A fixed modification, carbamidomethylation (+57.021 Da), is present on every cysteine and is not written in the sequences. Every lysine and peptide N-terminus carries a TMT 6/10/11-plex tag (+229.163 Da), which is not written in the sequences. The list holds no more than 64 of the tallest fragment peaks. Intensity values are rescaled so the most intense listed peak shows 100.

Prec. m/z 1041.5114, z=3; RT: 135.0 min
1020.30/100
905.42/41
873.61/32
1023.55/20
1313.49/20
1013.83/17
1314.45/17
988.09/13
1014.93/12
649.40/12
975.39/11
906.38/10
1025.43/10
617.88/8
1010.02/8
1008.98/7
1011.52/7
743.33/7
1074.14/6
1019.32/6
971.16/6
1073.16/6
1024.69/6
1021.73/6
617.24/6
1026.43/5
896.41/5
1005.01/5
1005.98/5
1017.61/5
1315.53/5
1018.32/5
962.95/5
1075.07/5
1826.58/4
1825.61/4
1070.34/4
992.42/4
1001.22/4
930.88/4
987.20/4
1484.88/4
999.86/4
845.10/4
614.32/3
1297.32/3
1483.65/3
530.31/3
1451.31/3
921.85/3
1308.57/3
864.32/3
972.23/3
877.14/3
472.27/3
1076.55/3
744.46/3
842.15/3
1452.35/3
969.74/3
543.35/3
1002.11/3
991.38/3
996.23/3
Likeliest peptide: ELAAEVEVQDGPNEDGEMFM[Oxidation]RPGK (confidence 0.55); or ELAAEVEVQDGPNEDGEM[Oxidation]FMRPGK (confidence 0.45)
Protein: Cytochrome c1, heme protein, mitochondrial (CYC1, P08574)
Protein positions: 147-170
Observed mass: 3121.512 Da
Annotated peaks (top candidate):
m/z 472.27: b2
m/z 530.31: y3
m/z 543.35: b3
m/z 614.32: b4
m/z 649.40: y9 2+
m/z 743.33: b5
m/z 744.46: b5 M+1
m/z 842.15: b6
m/z 905.42: y14 2+
m/z 962.95: y15 2+
m/z 1070.34: b8
m/z 1076.55: y17 2+
m/z 1313.49: b10
m/z 1314.45: b10 M+1
m/z 1825.61: b15
m/z 1826.58: b15 M+1

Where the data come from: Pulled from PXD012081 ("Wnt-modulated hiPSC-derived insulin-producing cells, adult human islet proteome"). The sample was prepared from Homo sapiens. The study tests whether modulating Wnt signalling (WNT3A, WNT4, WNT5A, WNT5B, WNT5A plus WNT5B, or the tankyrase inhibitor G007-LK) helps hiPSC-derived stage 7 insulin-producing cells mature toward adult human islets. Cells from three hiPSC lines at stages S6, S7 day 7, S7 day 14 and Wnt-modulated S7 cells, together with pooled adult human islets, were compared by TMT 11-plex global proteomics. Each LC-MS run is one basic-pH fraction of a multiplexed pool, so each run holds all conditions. Conditions of this sample: run type: fraction series; material: hiPSC-derived pancreatic endocrine cells and adult pancreatic islets (mixed in TMT pool); extract: basic pH reversed-phase peptide fraction. The digesting enzyme was trypsin. Acquisition details: instrument Orbitrap Fusion, fragmentation CID. Fragment tolerance: 0.5 m/z.